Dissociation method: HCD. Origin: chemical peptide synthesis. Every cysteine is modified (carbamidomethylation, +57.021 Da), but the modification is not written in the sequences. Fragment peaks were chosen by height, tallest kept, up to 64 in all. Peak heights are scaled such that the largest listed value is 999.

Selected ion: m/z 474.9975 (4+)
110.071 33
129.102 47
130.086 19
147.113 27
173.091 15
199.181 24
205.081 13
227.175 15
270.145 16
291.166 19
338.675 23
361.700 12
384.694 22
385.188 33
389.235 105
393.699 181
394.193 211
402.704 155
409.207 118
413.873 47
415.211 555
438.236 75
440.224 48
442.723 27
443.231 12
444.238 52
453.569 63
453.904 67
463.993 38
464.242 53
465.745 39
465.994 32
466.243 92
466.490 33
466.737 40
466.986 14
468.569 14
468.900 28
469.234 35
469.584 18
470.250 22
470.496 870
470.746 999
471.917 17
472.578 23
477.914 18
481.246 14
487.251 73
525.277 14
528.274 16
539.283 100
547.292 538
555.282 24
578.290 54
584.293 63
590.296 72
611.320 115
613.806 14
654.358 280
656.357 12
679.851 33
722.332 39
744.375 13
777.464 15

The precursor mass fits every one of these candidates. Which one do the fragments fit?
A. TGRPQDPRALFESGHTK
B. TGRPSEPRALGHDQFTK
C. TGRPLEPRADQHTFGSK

Best fit: C
Totals of matched b and y ions: 3 for A, 3 for B and 17 for C.

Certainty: confident, 99%
Peak identities: 110.071: H immonium; 129.102: y1-H2O; 130.086: y1-NH3; 147.113: y1; 270.145: y5 2+; 291.166: y3; 338.675: y6 2+; 393.699: y7-H2O 2+; 394.193: y7-NH3 2+; 402.704: y7 2+; 415.211: y11 3+; 438.236: y4; 440.224: internal PRAD; 453.569: b12 3+; 453.904: b12 3+ M+1; 470.496: precursor-H2O 4+; 470.746: precursor-NH3 4+; 487.251: b13 3+; 528.274: y14 3+; 539.283: y5; 547.292: b10 2+; 555.282: b15 3+; 584.293: b16 3+; 611.320: b11 2+; 613.806: y11-NH3 2+; 654.358: b6; 679.851: b12 2+